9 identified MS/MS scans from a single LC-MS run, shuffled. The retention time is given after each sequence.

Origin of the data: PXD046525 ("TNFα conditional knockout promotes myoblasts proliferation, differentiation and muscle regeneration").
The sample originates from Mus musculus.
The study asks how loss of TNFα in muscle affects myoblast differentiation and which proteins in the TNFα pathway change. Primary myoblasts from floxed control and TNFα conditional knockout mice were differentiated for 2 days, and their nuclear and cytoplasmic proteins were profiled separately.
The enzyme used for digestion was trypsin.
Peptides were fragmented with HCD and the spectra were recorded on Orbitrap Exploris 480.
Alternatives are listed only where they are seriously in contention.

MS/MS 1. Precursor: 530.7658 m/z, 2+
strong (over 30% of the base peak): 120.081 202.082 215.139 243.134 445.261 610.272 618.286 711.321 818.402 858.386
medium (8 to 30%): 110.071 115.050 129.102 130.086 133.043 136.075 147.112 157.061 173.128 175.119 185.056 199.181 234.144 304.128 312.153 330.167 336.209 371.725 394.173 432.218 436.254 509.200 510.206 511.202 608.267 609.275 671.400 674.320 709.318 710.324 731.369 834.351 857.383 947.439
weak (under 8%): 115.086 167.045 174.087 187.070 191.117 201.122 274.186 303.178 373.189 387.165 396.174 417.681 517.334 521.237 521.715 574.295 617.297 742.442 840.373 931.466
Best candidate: LESLGEEQR - 99%
Fragment annotation: y1 (175.119); a2 (215.139); b2 (243.134); y2 (303.178); b3-H2O (312.153); b3 (330.167); y3 (432.218); y5 (618.286); y6 (731.369); y7 (818.402); y8 (947.439)
Elution time: 14.7 minutes

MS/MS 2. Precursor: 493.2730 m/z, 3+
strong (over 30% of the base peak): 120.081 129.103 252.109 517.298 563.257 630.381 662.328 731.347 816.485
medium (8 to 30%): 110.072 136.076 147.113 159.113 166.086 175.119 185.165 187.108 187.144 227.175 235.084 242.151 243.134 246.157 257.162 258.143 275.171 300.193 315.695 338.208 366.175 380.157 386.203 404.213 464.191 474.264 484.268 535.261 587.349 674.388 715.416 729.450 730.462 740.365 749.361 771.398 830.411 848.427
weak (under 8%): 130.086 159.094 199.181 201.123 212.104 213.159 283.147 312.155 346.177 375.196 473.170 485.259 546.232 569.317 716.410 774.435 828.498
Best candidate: NHPDVVSVILEQK - 99%
Fragment annotation: immonium H (110.072); y1-H2O (129.103); y1-NH3 (130.086); y1 (147.113); VS-CO internal (159.113); VI-CO internal (185.165); VS internal (187.108); IL-CO internal (199.181); VI internal (213.159); IL internal (227.175); b2-NH3 (235.084); LE internal (243.134); b2 (252.109); y2-H2O (257.162); y2-NH3 (258.143); y2 (275.171); SVI internal (300.193); PDV internal (312.155); y5++ (315.695); b7-H2O++ (366.175); y3-H2O (386.203); y3 (404.213); b4 (464.191); y4 (517.298); a5 (535.261); b5-NH3 (546.232); b5 (563.257); y5 (630.381); b6 (662.328); y6 (729.450); b7-H2O (731.347); b7 (749.361); y7 (816.485); b8-H2O (830.411); b8 (848.427)
Elution time: 54.6 minutes

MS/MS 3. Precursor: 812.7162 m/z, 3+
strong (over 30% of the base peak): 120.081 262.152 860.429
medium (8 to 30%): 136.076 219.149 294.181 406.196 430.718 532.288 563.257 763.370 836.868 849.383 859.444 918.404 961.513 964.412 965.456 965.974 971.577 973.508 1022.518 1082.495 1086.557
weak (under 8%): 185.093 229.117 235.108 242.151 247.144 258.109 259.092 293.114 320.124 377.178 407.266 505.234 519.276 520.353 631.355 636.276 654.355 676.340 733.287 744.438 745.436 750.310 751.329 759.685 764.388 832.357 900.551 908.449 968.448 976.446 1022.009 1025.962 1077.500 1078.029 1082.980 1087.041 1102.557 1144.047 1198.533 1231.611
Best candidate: VFEEMNVDLQEELPSLWN(+0.98)SR - 99%
Fragment annotation: immonium F (120.081); PS internal (185.093); a2 (219.149); DL internal (229.117); LQ internal (242.151); b2 (247.144); QE internal (258.109); EE internal (259.092); y2 (262.152); y3 (377.178); y7++ (430.718); b4 (505.234); y4 (563.257); b5 (636.276); y5 (676.340); b6-NH3 (733.287); b6 (750.310); y6 (763.370); b7-NH3 (832.357); b7 (849.383); y7 (860.429); b8 (964.412); y8 (973.508); b9 (1077.500); y9 (1102.557); y10 (1231.611)
Elution time: 86.6 minutes

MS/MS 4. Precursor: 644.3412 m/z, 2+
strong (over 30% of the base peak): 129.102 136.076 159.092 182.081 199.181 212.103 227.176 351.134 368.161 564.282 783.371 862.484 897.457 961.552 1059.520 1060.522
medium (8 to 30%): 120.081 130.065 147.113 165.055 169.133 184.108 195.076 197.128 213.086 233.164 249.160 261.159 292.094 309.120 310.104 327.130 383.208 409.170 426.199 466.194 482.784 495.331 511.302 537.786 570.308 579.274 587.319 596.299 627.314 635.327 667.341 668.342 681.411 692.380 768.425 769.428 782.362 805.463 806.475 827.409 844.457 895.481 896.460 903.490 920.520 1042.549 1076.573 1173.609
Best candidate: NPDVGLKPVWY - 99%
Fragment annotation: immonium Y (136.076); immonium W (159.092); PV-CO internal (169.133); y1 (182.081); a2 (184.108); b2-NH3 (195.076); PV internal (197.128); b2 (212.103); PD internal (213.086); b3-H2O (309.120); b3-NH3 (310.104); b3 (327.130); y2 (368.161); PVW internal (383.208); b4-NH3 (409.170); b4 (426.199); b5-NH3 (466.194); KPVW internal (511.302); y4 (564.282); b6-NH3 (579.274); y10++ (587.319); b6 (596.299); y5 (692.380); y6 (805.463); y7 (862.484); b9-NH3 (903.490); b9 (920.520); y8 (961.552); y9 (1076.573)
Elution time: 65.7 minutes

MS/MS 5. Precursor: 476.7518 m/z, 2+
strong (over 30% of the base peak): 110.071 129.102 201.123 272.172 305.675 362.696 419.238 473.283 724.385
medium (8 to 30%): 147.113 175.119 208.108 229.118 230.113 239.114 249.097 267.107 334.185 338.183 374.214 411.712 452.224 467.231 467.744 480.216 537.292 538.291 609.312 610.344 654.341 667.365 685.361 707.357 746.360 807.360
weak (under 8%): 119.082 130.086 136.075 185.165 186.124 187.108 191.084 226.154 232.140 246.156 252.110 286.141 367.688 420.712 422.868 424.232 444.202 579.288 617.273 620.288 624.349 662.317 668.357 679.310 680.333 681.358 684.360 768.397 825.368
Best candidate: DLGGHVQAR - 99%
Fragment annotation: immonium H (110.071); y1 (175.119); a2 (201.123); b2 (229.118); y2 (246.156); GGH internal (252.110); b3 (286.141); y5++ (305.675); y6++ (334.185); y7++ (362.696); y3 (374.214); y8++ (419.238); a5 (452.224); precursor-H2O++ (467.744); y4 (473.283); b5 (480.216); b6 (579.288); y5 (610.344); y6 (667.365); y7 (724.385)
Elution time: 9.4 minutes

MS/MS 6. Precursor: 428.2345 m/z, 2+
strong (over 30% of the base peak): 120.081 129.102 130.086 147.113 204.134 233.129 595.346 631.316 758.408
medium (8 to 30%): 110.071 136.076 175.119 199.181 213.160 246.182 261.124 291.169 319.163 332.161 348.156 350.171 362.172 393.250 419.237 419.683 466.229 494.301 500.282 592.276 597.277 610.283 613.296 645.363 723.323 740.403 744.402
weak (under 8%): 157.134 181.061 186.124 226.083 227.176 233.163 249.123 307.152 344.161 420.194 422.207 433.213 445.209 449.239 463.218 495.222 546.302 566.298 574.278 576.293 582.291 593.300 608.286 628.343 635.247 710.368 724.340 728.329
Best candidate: PYTTFVK - 99%
Fragment annotation: immonium F (120.081); y1-H2O (129.102); y1-NH3 (130.086); immonium Y (136.076); y1 (147.113); a2 (233.129); y2 (246.182); TF internal (249.123); b2 (261.124); TTF-H2O internal (332.161); b3-H2O (344.161); TTF internal (350.171); b3 (362.172); y3 (393.250); b4-H2O (445.209); TTFV internal (449.239); b4 (463.218); y4 (494.301); a5 (582.291); b5-H2O (592.276); y5 (595.346); b5 (610.283); y6-H2O (740.403); y6 (758.408)
Elution time: 26.9 minutes

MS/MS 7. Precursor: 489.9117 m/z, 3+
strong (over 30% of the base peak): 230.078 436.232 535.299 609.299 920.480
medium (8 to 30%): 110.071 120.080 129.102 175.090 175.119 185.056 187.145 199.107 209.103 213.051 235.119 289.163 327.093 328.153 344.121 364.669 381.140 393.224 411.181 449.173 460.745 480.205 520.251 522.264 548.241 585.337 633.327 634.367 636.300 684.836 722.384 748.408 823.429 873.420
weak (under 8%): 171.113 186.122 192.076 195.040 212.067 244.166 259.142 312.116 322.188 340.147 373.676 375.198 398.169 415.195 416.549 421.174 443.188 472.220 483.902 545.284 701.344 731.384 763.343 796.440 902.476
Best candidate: VCHAHPTLSEAFR - 99%
Fragment annotation: immonium H (110.071); immonium F (120.080); a2 (175.090); y1 (175.119); y2 (322.188); b3 (340.147); b7-H2O++ (364.669); b7++ (373.676); y3 (393.224); b4 (411.181); CHAH internal (449.173); y8++ (460.745); precursor-H2O+++ (483.902); y4 (522.264); b5 (548.241); y5 (609.299); y11++ (633.327); y6 (722.384); y7 (823.429); y8-H2O (902.476); y8 (920.480)
Elution time: 21.8 minutes

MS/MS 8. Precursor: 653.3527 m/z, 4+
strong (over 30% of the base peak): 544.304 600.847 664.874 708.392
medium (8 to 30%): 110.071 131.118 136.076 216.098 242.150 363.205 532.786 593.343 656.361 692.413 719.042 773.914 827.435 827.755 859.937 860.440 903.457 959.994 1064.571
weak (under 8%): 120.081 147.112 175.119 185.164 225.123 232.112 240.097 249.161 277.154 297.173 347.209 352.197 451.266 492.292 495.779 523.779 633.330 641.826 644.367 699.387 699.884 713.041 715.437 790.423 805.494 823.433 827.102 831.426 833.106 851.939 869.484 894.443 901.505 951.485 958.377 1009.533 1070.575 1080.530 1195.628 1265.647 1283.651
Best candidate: IQTLHVLSGDMSQLPAGVRDFVAR - 99%
Fragment annotation: immonium H (110.071); immonium F (120.081); y1 (175.119); SQ internal (216.098); b2-NH3 (225.123); b2 (242.150); b5++ (297.173); TLH internal (352.197); y10+++ (363.205); TLHV internal (451.266); y4 (492.292); y9++ (495.779); b10-H2O++ (523.779); b10++ (532.786); y10++ (544.304); b5 (593.343); y11++ (600.847); b12++ (641.826); y12-NH3++ (656.361); y12++ (664.874); b6 (692.413); y13-H2O++ (699.387); y13-NH3++ (699.884); y13++ (708.392); y20+++ (719.042); y14++ (773.914); y22+++ (790.423); b7 (805.494); y15++ (831.426); y23+++ (833.106); y16++ (859.937); y16++ isotope (860.440); y17-H2O++ (894.443); y8-H2O (901.505); y17++ (903.457); y18-NH3++ (951.485); y18++ (959.994); y19++ (1009.533); b10 (1064.571); y10-NH3 (1070.575); b11 (1195.628)
Elution time: 77.7 minutes

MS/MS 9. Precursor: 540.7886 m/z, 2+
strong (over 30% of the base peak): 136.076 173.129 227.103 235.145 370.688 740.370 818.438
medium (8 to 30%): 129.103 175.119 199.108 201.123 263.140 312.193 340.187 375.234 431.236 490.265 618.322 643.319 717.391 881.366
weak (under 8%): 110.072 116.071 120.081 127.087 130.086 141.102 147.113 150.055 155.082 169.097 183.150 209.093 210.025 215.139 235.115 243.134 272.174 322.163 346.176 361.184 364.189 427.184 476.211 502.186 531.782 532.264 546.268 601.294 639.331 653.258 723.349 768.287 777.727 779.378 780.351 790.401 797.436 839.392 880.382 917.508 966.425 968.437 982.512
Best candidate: YVTVQN(+0.98)TVR - 99%
Fragment annotation: immonium Y (136.076); y1 (175.119); a2 (235.145); b2 (263.140); b3-H2O (346.176); b3 (364.189); y3 (375.234); y4 (490.265); precursor-H2O++ (531.782); y5-NH3 (601.294); y5 (618.322); y6 (717.391); y7 (818.438); y8 (917.508)
Elution time: 19.1 minutes